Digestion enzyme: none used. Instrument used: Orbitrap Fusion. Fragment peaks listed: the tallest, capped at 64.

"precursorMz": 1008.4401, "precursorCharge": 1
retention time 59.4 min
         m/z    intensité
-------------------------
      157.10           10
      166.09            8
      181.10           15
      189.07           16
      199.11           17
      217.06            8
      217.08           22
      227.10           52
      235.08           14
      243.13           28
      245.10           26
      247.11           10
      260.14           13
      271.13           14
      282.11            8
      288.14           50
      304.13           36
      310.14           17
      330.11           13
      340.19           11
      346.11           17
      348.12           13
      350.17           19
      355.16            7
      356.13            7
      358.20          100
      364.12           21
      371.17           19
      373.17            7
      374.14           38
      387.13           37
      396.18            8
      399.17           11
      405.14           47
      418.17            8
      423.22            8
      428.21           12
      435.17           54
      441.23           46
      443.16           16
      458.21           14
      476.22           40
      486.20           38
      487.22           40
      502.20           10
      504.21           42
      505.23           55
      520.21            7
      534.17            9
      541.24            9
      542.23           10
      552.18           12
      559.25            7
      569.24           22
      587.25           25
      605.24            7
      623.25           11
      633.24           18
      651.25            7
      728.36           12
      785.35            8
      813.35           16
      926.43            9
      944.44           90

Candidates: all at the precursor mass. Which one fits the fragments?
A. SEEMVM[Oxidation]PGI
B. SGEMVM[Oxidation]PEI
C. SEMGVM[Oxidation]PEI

C, sequence SEMGVM[Oxidation]PEI. A count of matched b and y ions gives 1 for A, 5 for B and 7 for C.

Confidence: near certain
Fragment matches:
217.08,b2
243.13,y2-H2O
288.14,internal-MGV
304.13,internal-GVM[Oxidation]
340.19,y3-H2O
348.12,b3
356.13,internal-M[Oxidation]PE-H2O
358.20,y3
374.14,internal-M[Oxidation]PE
387.13,b4-H2O
405.14,b4
435.17,internal-MGVM[Oxidation]
441.23,y4-CH4SO
476.22,a5
486.20,b5-H2O
487.22,y4-H2O
504.21,b5
505.23,y4
587.25,b6-CH4SO
623.25,a6
633.24,b6-H2O
651.25,b6
728.36,y7-CH4SO
813.35,b8-CH4SO
944.44,prec-CH4SO